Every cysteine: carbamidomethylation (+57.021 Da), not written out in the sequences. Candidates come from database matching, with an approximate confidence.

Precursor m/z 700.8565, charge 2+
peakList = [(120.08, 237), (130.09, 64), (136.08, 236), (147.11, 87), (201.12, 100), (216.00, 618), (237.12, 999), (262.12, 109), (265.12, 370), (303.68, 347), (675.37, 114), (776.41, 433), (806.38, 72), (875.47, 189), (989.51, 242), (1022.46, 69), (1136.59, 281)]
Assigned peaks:
* 147.11 = y1+
* 675.37 = y6+
* 776.41 = y7+
* 875.47 = y8+
* 989.51 = y9+
* 1136.59 = y10+
* 265.12 = b2+
* 130.09 = y1-NH3+
* 201.12 = y2-NH3+
* 237.12 = a2+
* 262.12 = internal FN
* 120.08 = imm F
* 136.08 = imm Y
Possible identities:
- TYFNVTTNEIAK: 99%
Modified residues: none
Precursor error: +0.1 ppm
Intensity explained: 76%
Bonds covered: 6 of 11
Source protein: TetR/AcrR family transcriptional regulator (IGS65_008345, A0AAX1K1R3)

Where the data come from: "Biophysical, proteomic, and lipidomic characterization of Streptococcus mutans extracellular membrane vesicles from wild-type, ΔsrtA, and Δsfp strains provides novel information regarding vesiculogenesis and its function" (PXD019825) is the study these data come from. Organism: Streptococcus mutans serotype C. Conditions of this sample: material: cytoplasmic membrane; medium: Terleckyj defined medium; genotype: wild type. Protease for the digest: trypsin. Which instrument? Q Exactive HF.